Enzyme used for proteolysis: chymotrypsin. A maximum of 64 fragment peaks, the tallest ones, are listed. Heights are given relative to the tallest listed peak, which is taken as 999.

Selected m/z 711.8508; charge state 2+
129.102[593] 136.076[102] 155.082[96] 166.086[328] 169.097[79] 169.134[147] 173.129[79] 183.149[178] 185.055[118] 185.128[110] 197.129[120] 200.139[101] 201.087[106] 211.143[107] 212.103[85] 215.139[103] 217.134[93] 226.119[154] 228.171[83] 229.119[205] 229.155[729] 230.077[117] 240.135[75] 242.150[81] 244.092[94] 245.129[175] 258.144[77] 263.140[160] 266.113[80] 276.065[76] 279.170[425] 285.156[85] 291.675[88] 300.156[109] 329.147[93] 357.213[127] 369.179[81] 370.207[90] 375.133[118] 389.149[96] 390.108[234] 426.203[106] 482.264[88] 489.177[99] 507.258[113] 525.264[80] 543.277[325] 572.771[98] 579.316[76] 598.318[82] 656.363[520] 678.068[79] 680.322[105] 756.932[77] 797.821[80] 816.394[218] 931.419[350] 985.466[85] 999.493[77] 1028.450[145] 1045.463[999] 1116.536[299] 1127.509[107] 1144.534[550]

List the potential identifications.
1. KVEADLC[+57.0215]DNVLF (0.99)

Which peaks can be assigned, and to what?
- 166.09: y1
- 279.17: y2
- 228.17: b2
- 357.21: b3
- 543.28: b5
- 656.36: b6
- 816.39: b7
- 931.42: b8
- 1045.46: b9
- 1144.53: b10
- 572.77: b10^2
- 211.14: b2-NH3
- 525.26: b5-H2O
- 1127.51: b10-NH3
- 1116.54: a10
- 201.09: int. EA
- 229.12: int. VE
- 230.08: int. DN
- 276.07: int. C[+57.0215]D
- 300.16: int. VEA
- 329.15: int. DNV
- 389.15: int. DLC[+57.0215]
- 390.11: int. C[+57.0215]DN
- 489.18: int. C[+57.0215]DNV

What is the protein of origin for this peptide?
Lipase lipl-5 (lipl-5, O61866), residues 249 to 260.

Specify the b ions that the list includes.
b2, b3, b5, b6, b7, b8, b9 and b10.

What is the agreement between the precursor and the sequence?
A theoretical m/z of 711.8503 puts the error at +0.7 ppm.

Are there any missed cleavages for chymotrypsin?
Yes; the enzyme missed 2, after L6 and L11.